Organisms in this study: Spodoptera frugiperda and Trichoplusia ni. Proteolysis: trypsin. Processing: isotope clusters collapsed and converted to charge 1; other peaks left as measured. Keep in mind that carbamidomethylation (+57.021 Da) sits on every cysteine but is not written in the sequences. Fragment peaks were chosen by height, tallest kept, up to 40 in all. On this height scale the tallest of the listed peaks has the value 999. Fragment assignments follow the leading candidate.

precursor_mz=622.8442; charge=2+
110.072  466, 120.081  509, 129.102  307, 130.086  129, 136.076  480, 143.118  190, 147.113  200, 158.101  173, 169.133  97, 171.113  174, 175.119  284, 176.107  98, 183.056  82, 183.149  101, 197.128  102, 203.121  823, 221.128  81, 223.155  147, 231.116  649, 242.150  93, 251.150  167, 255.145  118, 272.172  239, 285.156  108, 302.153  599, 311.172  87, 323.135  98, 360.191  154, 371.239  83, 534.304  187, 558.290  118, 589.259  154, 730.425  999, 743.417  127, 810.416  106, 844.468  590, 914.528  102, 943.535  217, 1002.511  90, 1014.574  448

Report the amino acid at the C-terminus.
That is arginine (R).

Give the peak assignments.
y1 +R at 175.12; y2 +P at 272.17; y3 +V at 371.24; y4 +Y at 534.30; y6 +PV at 730.43; y7 +N at 844.47; y8 +V at 943.54; y9 +A at 1014.57; b2 +MV at 231.12; b3 +A at 302.15; y2-NH3 at 255.15; a2 at 203.12; int. VA-CO at 143.12; int. PV-CO at 169.13; int. VA at 171.11; int. PV at 197.13; int. AVN at 285.16; int. VNP at 311.17; int. PVY at 360.19; Y immonium at 136.08

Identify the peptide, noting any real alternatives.
  MVAVNPVYVPR (0.99)

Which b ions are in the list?
b2 and b3.

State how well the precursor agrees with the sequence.
Calculated m/z 622.8446 implies an error of -0.7 ppm.

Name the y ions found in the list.
y1, y2, y3, y4, y6, y7, y8 and y9.